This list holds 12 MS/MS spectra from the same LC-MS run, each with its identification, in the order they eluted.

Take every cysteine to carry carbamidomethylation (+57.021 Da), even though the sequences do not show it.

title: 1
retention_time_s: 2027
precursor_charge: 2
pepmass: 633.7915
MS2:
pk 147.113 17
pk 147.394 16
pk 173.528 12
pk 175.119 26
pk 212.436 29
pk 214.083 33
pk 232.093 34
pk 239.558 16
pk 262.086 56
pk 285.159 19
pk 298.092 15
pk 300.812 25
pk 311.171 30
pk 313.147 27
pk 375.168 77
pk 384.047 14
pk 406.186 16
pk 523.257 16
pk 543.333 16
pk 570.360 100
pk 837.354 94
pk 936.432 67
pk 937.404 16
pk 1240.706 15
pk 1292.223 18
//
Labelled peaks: 175.119 (y1 +R), 406.186 (y3 +AC), 837.354 (y7), 232.093 (b3 +SGS), 214.083 (b3-H2O), 313.147 (b4-H2O)
Peptide call: SGSVVSENTACR - 0.90
Calculated monoisotopic mass: 1265.5670 Da
Precursor error: +1.1 ppm
Order not fixed by the main ion series: S1-S3, S6-T9, A10-C11

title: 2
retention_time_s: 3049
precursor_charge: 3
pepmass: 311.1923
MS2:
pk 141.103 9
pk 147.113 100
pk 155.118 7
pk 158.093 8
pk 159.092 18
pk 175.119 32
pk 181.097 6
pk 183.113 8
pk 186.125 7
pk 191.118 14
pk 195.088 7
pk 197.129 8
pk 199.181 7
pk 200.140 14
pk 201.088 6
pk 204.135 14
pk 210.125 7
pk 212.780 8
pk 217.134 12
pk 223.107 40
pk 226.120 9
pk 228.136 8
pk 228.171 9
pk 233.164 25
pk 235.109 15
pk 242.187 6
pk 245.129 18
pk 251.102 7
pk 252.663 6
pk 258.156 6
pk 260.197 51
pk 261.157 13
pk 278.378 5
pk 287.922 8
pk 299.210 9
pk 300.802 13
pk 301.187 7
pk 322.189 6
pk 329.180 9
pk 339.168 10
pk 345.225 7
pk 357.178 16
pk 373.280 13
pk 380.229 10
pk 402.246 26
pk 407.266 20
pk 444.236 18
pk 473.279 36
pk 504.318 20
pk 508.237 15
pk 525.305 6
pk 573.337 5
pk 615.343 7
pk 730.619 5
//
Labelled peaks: 147.113 (y1 +K), 260.197 (y2 +I), 407.266 (y3 +F), 204.135 (y3 2+), 504.318 (y4 +P), 252.663 (y4 2+), 228.171 (b2 +VK), 299.210 (b3 +A), 525.305 (b5 +EP), 242.187 (y2-H2O), 141.103 (b3-H2O 2+), 329.180 (KAE internal)
Peptide call: VKAEPFIK - 0.99
Calculated monoisotopic mass: 930.5539 Da
Precursor error: +1.3 ppm
Order not fixed by the main ion series: V1-K2

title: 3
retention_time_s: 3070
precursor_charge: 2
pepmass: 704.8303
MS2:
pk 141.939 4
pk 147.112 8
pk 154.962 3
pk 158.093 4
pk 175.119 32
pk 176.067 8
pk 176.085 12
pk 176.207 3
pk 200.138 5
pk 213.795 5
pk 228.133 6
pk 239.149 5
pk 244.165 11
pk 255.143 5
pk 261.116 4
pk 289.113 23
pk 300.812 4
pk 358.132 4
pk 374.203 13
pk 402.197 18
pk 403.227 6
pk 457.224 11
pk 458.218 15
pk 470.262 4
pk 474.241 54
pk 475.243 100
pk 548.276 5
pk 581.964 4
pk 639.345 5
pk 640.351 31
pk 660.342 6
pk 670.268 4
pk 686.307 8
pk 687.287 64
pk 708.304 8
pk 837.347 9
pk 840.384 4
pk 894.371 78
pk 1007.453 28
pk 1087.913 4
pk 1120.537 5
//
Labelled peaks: 175.119 (y1 +R), 548.276 (y5), 708.304 (y6 +C), 837.347 (y7 +E), 894.371 (y8 +G), 1007.453 (y9 +L), 1120.537 (y10 +L), 289.113 (b3 +SSN), 402.197 (b4 +L), 158.093 (y1-NH3), 261.116 (a3), 374.203 (a4)
Peptide call: SSNLLGECSSAQR - 0.99
Calculated monoisotopic mass: 1407.6412 Da
Precursor error: +3.4 ppm
Order not fixed by the main ion series: S1-N3, S9-Q12

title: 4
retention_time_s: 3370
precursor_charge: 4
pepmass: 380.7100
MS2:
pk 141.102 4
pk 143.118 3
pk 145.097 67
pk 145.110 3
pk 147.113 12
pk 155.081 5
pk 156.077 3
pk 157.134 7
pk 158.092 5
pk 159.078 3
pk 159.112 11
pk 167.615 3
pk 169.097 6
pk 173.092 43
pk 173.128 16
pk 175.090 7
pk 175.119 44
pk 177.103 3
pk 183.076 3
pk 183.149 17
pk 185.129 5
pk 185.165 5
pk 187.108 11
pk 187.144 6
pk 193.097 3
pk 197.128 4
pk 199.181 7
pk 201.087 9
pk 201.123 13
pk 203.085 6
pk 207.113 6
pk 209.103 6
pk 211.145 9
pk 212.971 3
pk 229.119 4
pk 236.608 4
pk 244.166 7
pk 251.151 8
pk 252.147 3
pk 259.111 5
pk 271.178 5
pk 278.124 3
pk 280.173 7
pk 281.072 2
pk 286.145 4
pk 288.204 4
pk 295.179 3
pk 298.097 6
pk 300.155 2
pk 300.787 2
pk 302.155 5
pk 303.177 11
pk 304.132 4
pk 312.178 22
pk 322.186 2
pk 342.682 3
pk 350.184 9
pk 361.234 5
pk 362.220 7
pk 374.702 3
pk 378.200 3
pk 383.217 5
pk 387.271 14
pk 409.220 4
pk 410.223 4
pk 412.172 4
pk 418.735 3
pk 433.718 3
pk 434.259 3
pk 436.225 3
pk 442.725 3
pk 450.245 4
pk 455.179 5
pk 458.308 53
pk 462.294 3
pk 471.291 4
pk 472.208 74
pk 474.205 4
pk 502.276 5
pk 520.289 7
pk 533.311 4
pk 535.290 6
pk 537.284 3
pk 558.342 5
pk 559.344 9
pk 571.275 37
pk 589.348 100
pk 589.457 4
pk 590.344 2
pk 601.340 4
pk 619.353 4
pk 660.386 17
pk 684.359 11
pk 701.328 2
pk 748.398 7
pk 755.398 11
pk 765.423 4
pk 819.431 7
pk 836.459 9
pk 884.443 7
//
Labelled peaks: 175.119 (y1 +R), 312.178 (y2 +H), 472.208 (y3 +C), 236.608 (y3 2+), 571.275 (y4 +V), 286.145 (y4 2+), 684.359 (y5 +L), 342.682 (y5 2+), 755.398 (y6 +A), 378.200 (y6 2+), 884.443 (y7 +E), 442.725 (y7 2+), 765.423 (b7), 383.217 (b7 2+), 836.459 (b8 +A), 418.735 (b8 2+), 158.092 (y1-NH3), 455.179 (y3-NH3), 433.718 (y7-H2O 2+), 361.234 (b3-H2O), 362.220 (b3-NH3), 520.289 (b5-NH3), 619.353 (b6-NH3), 748.398 (b7-NH3), 374.702 (b7-NH3 2+), 819.431 (b8-NH3), 410.223 (b8-NH3 2+), 300.155 (VEA internal), 322.186 (LHA internal), 409.220 (LHAS internal)
Peptide call: KLHASVEALVCHR - 0.99
Calculated monoisotopic mass: 1518.8089 Da
Precursor error: +1.3 ppm
Order not fixed by the main ion series: K1-V6

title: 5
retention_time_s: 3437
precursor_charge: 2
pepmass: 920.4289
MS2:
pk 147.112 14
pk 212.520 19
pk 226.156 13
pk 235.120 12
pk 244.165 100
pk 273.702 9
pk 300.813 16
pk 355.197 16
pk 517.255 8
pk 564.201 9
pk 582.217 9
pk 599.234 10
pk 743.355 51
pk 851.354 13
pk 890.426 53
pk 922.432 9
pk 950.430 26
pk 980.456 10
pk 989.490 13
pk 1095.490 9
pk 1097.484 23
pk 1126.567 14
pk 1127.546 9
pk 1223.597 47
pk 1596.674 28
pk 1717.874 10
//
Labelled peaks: 147.112 (y1 +K), 244.165 (y2 +P), 517.255 (y5 +GSE), 743.355 (y7 +PE), 890.426 (y8 +F), 989.490 (y9 +V), 1126.567 (y10 +H), 1223.597 (y11 +P), 851.354 (b9), 950.430 (b10 +V), 1097.484 (b11 +F), 1596.674 (b16), 226.156 (y2-H2O), 355.197 (y3-H2O), 599.234 (b7-H2O), 922.432 (a10), 235.120 (PH internal)
Peptide call: GEGGTTNPHVFPEGSEPK - 0.90
Calculated monoisotopic mass: 1838.8435 Da
Precursor error: -0.1 ppm
Order not fixed by the main ion series: G1-N7, P12-E13, G14-E16

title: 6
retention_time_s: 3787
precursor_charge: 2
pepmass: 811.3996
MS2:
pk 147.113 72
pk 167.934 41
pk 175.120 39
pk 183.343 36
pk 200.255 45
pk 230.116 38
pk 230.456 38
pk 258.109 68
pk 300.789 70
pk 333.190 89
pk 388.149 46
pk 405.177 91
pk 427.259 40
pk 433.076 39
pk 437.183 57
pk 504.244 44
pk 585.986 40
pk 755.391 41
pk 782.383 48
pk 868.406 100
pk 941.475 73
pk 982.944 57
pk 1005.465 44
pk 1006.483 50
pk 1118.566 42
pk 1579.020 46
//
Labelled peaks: 147.113 (y1 +K), 868.406 (y8), 1005.465 (y9 +H), 1118.566 (y10 +I), 258.109 (b2 +QE), 405.177 (b3 +F), 504.244 (b4 +V), 388.149 (b3-NH3), 230.116 (a2)
Peptide call: QEFVIHSPTM(ox)TSTK - 0.90
Calculated monoisotopic mass: 1620.7818 Da
Precursor error: +1.8 ppm
Order not fixed by the main ion series: Q1-E2, S7-T13

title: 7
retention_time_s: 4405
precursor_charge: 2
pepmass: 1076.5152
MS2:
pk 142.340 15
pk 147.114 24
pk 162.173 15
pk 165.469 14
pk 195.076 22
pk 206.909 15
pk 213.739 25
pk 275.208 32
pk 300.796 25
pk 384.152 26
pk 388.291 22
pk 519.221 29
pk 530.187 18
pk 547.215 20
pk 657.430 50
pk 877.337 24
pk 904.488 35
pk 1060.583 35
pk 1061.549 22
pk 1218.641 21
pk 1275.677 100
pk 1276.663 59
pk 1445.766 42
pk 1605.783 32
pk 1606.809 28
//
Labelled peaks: 147.114 (y1 +K), 275.208 (y2 +K), 388.291 (y3 +I), 657.430 (y6 +PTA), 904.488 (y8 +SC), 1060.583 (y10 +GV), 1218.641 (y12 +GT), 1275.677 (y13 +G), 1445.766 (y15 +GL), 1605.783 (y16 +C), 384.152 (b4), 547.215 (b5 +Y), 877.337 (b8 +CGL), 195.076 (b2-NH3), 530.187 (b5-NH3), 519.221 (a5)
Peptide call: NPDGYCGLGGTGVSCPTAIKK - 0.99
Calculated monoisotopic mass: 2151.0089 Da
Precursor error: +3.2 ppm
Order not fixed by the main ion series: N1-G4, G7-L8, G10-T11, G12-V13, S14-C15, P16-A18

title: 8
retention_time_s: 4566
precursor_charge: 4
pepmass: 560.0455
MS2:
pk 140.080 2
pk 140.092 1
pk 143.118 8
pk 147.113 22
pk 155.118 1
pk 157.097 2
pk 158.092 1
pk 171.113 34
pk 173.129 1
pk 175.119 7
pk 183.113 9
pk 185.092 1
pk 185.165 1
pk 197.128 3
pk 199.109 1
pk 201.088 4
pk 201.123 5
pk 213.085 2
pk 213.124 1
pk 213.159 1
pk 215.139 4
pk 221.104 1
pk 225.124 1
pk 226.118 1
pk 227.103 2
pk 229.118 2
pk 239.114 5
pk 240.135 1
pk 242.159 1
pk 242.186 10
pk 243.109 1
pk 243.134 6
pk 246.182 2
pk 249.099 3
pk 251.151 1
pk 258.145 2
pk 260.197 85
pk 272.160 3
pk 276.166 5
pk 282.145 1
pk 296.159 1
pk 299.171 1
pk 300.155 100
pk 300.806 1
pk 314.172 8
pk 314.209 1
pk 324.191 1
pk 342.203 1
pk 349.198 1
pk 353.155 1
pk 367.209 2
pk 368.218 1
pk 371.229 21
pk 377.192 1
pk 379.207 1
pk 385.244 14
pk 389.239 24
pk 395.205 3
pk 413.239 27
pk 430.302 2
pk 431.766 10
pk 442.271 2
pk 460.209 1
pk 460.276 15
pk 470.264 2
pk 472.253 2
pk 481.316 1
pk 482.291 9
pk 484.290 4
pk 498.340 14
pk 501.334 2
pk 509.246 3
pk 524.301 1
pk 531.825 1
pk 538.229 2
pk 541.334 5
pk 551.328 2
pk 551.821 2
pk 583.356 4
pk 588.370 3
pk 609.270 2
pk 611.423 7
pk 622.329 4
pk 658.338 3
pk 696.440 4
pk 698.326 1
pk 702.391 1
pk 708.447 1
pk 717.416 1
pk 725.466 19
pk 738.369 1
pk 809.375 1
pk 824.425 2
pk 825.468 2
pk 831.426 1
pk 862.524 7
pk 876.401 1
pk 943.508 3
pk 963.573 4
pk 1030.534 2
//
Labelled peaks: 147.113 (y1 +K), 246.182 (y2 +V), 430.302 (y4 +AL), 501.334 (y5 +A), 588.370 (y6 +S), 717.416 (y7 +E), 943.508 (y9 +PE), 472.253 (y9 2+), 1030.534 (y10 +S), 229.118 (b2 +EV), 342.203 (b3 +L), 470.264 (b4 +Q), 324.191 (b3-H2O), 702.391 (b6-H2O), 831.426 (b7-H2O), 201.123 (a2), 314.209 (a3)
Peptide call: EVLQHLETEKSPEESAALVK - 0.90
Calculated monoisotopic mass: 2236.1587 Da
Precursor error: -2.6 ppm
Order not fixed by the main ion series: E1-V2, H5-K10, P12-E13, A17-L18
Probable co-eluting peptide: GVTHNIPLLR/2 at m/z 560.34, with 157.097 (b2), 175.119 (y1), 258.145 (b3), 395.205 (b4), 498.340 (y4), 509.246 (b5), 611.423 (y5), 622.329 (b6), 725.466 (y6), 862.524 (y7), 963.573 (y8)

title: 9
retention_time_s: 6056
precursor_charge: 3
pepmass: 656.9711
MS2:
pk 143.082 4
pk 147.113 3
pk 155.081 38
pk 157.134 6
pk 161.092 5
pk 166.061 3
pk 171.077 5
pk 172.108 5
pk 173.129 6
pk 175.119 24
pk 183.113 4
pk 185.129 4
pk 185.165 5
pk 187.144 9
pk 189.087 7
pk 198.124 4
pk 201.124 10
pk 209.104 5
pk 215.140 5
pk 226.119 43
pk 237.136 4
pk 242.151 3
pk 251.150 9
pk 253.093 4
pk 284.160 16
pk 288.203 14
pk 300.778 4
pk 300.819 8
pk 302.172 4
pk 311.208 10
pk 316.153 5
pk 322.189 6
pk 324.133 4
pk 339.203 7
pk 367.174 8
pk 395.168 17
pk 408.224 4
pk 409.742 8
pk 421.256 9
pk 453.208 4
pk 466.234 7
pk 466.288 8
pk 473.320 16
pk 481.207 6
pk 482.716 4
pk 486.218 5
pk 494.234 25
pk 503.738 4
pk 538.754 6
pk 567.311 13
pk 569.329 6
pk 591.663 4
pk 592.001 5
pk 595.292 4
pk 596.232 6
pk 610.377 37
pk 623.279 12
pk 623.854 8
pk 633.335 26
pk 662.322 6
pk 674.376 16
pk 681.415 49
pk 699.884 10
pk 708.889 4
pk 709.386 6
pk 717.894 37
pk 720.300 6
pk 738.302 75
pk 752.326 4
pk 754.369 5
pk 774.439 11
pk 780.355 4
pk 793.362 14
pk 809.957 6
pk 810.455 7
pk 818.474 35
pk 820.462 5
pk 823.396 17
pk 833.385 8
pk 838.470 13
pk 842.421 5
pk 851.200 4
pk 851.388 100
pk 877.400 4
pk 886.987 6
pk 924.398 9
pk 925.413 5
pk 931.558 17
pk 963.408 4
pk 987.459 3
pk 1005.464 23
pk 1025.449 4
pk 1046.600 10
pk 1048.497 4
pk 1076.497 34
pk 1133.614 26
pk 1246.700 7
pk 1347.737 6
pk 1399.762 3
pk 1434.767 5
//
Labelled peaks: 175.119 (y1 +R), 322.189 (y2 +F), 421.256 (y3 +V), 633.335 (y5 +PD), 793.362 (y6 +C), 924.398 (y7 +M), 1025.449 (y8 +T), 284.160 (b3 +VPS), 569.329 (b6 +TIA)
Peptide call: VPSTIACQSTMCPDVFR - 0.90
Calculated monoisotopic mass: 1967.8903 Da
Precursor error: +0.6 ppm
Order not fixed by the main ion series: V1-S3, T4-A6, C7-S9, P13-D14

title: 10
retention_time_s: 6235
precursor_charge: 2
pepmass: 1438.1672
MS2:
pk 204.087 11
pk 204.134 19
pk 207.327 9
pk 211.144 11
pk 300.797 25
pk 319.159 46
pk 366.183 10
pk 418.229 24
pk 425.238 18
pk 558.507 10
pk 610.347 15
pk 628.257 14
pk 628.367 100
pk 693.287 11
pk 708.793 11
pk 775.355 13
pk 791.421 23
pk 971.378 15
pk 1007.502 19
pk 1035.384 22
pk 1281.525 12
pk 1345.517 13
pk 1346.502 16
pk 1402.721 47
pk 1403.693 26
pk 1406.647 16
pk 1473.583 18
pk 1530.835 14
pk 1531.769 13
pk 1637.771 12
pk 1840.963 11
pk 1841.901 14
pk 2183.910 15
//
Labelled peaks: 204.134 (y2 +GK), 319.159 (y3 +D), 418.229 (y4 +V), 628.367 (y6 +PL), 791.421 (y7 +Y), 1007.502 (y9 +SE), 1402.721 (y13), 1530.835 (y14 +K), 1840.963 (y16 +FY), 1035.384 (b9), 1345.517 (b11 +FY), 610.347 (y6-H2O), 1281.525 (b11-CH4SO), 211.144 (PL internal), 425.238 (PLVD internal)
Peptide call: GTHM(ox)ENAYDFYKPNLASEYPLVDGK - 0.90
Calculated monoisotopic mass: 2874.3171 Da
Precursor error: +1.0 ppm
Order not fixed by the main ion series: G1-D9, F10-Y11, P13-A16, S17-E18, P20-L21, G24-K25

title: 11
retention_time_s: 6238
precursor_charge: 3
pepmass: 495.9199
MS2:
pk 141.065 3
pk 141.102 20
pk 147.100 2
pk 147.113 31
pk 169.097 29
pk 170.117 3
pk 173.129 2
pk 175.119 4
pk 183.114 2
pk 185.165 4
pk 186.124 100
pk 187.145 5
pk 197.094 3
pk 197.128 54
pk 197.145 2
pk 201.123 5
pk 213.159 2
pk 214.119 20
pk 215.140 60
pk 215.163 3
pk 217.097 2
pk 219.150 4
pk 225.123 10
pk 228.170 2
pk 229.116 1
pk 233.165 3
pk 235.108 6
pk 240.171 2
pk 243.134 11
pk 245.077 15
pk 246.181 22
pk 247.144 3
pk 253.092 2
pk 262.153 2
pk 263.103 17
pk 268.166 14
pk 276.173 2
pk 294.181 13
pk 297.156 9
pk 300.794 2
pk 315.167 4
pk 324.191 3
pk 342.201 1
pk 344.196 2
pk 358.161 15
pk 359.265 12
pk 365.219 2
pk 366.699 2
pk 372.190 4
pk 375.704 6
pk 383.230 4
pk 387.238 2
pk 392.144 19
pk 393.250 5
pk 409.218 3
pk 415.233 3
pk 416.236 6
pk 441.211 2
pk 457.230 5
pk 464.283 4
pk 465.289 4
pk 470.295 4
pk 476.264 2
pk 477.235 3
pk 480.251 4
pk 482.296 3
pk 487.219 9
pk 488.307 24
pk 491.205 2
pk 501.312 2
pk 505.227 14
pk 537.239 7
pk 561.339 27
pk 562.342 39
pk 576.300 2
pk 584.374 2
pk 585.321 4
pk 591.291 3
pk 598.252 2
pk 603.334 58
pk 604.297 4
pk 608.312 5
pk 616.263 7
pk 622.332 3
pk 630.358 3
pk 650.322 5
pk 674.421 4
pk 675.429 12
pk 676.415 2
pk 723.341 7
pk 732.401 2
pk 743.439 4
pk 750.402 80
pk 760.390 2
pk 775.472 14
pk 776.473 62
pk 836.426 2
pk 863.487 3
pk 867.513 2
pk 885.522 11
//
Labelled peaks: 175.119 (y1 +R), 262.153 (y2 +S), 409.218 (y3 +F), 480.251 (y4 +A), 608.312 (y5 +Q), 723.341 (y6 +D), 836.426 (y7 +I), 253.092 (b2 +HD), 537.239 (b5 +LNG), 650.322 (b6 +L), 591.291 (y5-NH3), 604.297 (b11-NH3 2+), 622.332 (a6)
Peptide call: HDLNGLIDQAFSR - 0.90
Calculated monoisotopic mass: 1484.7372 Da
Precursor error: +0.5 ppm
Order not fixed by the main ion series: H1-D2, L3-G5
Probable co-eluting peptide: ELFDELVK/2 at m/z 496.77, with 147.113 (y1), 243.134 (b2), 246.181 (y2), 359.265 (y3), 488.307 (y4), 505.227 (b4), 603.334 (y5), 750.402 (y6), 863.487 (y7)

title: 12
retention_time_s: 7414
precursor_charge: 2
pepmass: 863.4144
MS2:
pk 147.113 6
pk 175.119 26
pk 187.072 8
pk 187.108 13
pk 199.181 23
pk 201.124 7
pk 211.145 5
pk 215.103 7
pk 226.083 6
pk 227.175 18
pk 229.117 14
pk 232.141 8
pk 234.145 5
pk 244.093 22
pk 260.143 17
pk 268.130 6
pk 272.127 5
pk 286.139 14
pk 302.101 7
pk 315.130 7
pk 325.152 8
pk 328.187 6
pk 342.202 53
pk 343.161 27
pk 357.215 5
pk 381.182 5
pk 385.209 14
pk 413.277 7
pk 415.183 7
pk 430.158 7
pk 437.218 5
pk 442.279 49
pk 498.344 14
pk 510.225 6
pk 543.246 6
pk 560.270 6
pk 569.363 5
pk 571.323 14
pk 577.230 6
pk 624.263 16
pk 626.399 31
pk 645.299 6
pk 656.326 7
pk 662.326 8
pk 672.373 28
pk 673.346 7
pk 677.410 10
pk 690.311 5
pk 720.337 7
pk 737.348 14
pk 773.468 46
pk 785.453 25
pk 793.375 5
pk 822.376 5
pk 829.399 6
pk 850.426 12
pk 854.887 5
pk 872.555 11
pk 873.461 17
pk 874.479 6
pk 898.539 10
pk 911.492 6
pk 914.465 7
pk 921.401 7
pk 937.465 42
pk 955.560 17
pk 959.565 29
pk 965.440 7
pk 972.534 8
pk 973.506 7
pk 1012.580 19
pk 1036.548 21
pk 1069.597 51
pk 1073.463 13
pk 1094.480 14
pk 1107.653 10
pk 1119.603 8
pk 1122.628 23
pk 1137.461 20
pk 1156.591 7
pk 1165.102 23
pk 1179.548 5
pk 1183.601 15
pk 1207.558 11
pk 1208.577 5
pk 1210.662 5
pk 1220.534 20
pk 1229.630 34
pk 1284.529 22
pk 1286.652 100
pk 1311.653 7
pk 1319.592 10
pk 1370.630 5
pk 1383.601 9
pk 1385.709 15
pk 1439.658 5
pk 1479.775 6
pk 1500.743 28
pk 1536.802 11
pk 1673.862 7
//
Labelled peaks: 147.113 (y1 +K), 234.145 (y2 +S), 381.182 (y3 +M(ox)), 510.225 (y4 +E), 624.263 (y5 +N), 737.348 (y6 +L), 850.426 (y7 +L), 937.465 (y8 +S), 1036.548 (y9 +V), 1183.601 (y10 +F), 1311.653 (y11 +Q), 656.326 (y11 2+), 229.117 (b2 +LD), 286.139 (b3 +G), 415.183 (b4 +E), 543.246 (b5 +Q), 690.311 (b6 +F), 560.270 (y5-CH4SO), 720.337 (y6-NH3), 873.461 (y8-CH4SO), 972.534 (y9-CH4SO), 1119.603 (y10-CH4SO), 268.130 (b3-H2O), 201.124 (a2)
Peptide call: LDGEQFVSLLNEM(ox)SK - 0.90
Calculated monoisotopic mass: 1724.8291 Da
Precursor error: -8.6 ppm
Order not fixed by the main ion series: L1-D2
Probable co-eluting peptide: ILDVGCGGGLLTEPLGR/2 at m/z 863.97, with 175.119 (y1), 227.175 (b2), 232.141 (y2), 342.202 (b3), 442.279 (y4), 571.323 (y5), 785.453 (y7), 898.539 (y8), 955.560 (y9), 1012.580 (y10), 1069.597 (y11), 1229.630 (y12), 1286.652 (y13), 1500.743 (y15)

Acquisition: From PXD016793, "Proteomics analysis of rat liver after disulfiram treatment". Species of origin: Rattus norvegicus. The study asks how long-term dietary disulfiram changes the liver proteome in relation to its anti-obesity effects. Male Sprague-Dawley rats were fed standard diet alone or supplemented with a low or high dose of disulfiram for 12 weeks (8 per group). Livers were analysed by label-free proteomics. The sample: strain: Sprague-Dawley; material: liver; treatment: none (standard diet alone); dose: 0 mg/kg body weight; medium: standard diet; time: 12 weeks. Digest: trypsin. Fragment spectra were generated by HCD and measured on Q Exactive.